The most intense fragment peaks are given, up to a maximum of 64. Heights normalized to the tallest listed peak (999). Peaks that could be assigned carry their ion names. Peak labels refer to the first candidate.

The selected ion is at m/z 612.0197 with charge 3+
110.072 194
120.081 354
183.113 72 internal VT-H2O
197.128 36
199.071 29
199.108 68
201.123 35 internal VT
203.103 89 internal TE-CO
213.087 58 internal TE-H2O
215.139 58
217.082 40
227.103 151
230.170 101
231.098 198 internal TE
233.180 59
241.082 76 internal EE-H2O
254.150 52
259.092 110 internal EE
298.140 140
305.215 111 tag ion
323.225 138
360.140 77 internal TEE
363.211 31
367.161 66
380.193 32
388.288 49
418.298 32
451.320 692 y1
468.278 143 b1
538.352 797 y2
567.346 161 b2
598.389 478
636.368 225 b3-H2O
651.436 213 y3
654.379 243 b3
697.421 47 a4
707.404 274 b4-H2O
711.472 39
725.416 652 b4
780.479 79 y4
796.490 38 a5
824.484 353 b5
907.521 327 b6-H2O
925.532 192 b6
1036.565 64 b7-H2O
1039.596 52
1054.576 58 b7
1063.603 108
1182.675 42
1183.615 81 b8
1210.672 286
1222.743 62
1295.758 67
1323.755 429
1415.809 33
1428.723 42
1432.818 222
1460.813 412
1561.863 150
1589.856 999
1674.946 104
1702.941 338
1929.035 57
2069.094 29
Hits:
#1 [TMTpro]-YVSAVTEEISK[TMTpro] [99%]
Formula: C70[13C]14H138N14[15N]4O26
Monoisotopic mass: 1833.0381 Da
Share of listed intensity explained: 49%
Source protein: Protein ERGIC-53 (LMAN1, A0A9F2QVW3)
Location: 370-380

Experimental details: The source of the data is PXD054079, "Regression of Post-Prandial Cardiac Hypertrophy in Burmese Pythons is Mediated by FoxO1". The sample was obtained from Python bivittatus. Recorded for this sample: material: heart ventricle tissue; mixed: pooled feeding timepoints (TMT multiplex). Digestion: trypsin. Analysis was carried out on Q Exactive HF-X. Fragment m/z values are singly charged equivalents where a charge could be assigned, and as recorded otherwise.